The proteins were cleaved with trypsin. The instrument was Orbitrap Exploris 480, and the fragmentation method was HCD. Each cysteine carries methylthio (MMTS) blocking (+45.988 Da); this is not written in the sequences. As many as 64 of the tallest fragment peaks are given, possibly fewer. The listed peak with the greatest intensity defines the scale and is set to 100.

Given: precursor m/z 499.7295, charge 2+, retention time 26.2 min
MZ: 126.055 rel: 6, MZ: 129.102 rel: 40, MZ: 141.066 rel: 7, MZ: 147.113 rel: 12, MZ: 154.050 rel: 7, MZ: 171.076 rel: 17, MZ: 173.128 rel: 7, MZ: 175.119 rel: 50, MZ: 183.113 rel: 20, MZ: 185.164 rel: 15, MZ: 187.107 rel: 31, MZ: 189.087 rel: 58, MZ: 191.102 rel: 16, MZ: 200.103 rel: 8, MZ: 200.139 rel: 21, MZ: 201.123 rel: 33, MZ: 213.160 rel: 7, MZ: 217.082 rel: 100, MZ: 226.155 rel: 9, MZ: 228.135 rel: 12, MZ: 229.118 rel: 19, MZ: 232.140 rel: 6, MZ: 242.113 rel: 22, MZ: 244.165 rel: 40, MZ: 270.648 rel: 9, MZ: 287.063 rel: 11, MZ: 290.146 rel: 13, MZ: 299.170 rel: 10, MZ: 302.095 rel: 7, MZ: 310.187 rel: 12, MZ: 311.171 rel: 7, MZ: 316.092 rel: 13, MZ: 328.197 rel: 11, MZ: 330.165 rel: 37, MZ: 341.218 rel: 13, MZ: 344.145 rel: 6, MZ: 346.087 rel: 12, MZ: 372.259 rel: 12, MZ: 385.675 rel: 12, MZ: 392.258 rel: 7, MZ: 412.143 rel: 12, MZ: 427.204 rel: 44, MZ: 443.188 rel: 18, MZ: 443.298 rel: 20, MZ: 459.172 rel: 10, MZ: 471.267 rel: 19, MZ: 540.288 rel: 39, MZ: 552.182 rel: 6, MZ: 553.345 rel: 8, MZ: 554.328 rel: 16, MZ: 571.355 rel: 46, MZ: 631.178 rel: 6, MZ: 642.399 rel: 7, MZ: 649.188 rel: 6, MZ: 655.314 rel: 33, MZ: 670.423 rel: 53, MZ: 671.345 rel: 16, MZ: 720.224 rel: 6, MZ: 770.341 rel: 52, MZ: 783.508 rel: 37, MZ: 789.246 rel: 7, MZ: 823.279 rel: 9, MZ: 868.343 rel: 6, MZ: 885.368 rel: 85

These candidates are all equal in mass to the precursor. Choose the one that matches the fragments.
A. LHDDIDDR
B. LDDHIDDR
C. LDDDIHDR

(C)
b and y ion matches: 4 for A, 9 for B and 13 for C.

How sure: 0.99
Peaks accounted for:
mz,ion
175.119,y1
290.146,y2
427.204,y3
540.288,y4
270.648,y4^2
655.314,y5
770.341,y6
385.675,y6^2
885.368,y7
443.188,y7^2
229.118,b2
344.145,b3
459.172,b4
868.343,y7-17
201.123,a2
346.087,internal DDD